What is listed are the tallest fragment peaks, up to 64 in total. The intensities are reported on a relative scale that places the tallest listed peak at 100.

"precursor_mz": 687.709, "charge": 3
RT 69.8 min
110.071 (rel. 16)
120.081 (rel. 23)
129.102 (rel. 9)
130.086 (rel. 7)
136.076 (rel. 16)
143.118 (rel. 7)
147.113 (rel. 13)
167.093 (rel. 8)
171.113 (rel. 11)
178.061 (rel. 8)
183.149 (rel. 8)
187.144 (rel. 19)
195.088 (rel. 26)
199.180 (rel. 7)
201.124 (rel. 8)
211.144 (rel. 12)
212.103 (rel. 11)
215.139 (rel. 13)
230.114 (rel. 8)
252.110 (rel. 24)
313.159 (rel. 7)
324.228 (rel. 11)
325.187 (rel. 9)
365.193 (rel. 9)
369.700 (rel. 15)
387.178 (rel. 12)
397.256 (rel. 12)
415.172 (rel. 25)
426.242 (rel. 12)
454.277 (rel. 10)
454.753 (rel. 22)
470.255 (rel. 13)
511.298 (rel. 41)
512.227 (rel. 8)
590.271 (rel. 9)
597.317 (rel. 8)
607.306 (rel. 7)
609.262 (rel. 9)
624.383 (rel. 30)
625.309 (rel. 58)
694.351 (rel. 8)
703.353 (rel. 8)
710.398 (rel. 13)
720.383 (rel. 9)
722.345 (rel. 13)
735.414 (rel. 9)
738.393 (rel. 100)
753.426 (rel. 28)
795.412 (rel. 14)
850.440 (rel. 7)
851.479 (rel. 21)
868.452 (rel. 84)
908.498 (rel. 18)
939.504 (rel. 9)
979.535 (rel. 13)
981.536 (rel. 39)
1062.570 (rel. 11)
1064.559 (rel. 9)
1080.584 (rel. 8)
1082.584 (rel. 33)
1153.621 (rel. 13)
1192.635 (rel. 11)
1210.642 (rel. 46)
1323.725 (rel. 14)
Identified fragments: 110.07 -> Imm-H, 129.10 -> y1-H2O+, 130.09 -> y1-NH3+, 136.08 -> Imm-Y, 143.12 -> int LG-CO, 147.11 -> y1+, 167.09 -> a2+, 171.11 -> int LG, 183.15 -> int PL-CO, 187.14 -> int TL-CO, 195.09 -> b2+, 211.14 -> int PL, 212.10 -> int GAT-H2O, 215.14 -> int TL, 230.11 -> int GAT, 252.11 -> b3+, 313.16 -> b6++, 324.23 -> int PLL, 365.19 -> int LGGH, 369.70 -> b7++, 387.18 -> a4+, 397.26 -> y3+, 415.17 -> b4+, 426.24 -> b8++, 454.28 -> y4+, 454.75 -> b9++, 511.30 -> y5+, 512.23 -> b5+, 597.32 -> y12-NH3++, 624.38 -> y6+, 625.31 -> b6+, 710.40 -> y14-NH3++, 720.38 -> b7-H2O+, 735.41 -> y7-H2O+, 738.39 -> b7+, 753.43 -> y7+, 850.44 -> y8-H2O+, 851.48 -> b8+, 868.45 -> y8+, 908.50 -> b9+, 979.54 -> b10+, 981.54 -> y9+, 1062.57 -> b11-H2O+, 1080.58 -> b11+, 1082.58 -> y10+, 1153.62 -> y11+, 1192.64 -> y12-H2O+, 1210.64 -> y12+, 1323.73 -> y13+
Candidate: GHGYPLLLGATLDELGGHLK
Confidence in the match: 0.99
Lower-ranked matches: none
Mods: none
Monoisotopic mass: 2060.1055 Da
Matched intensity: 86%
Cleavages seen: 17 of 19
Protein: 3-dehydroquinate synthase (aroB, A0A857DHU2)
Location: 10-29
Protein's organism: Dehalobacter restrictus
Observed mass: 2060.105 Da

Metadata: The sample was obtained from Dehalobacter restrictus. Cleaved with trypsin. These are HCD spectra acquired on Orbitrap Exploris 480.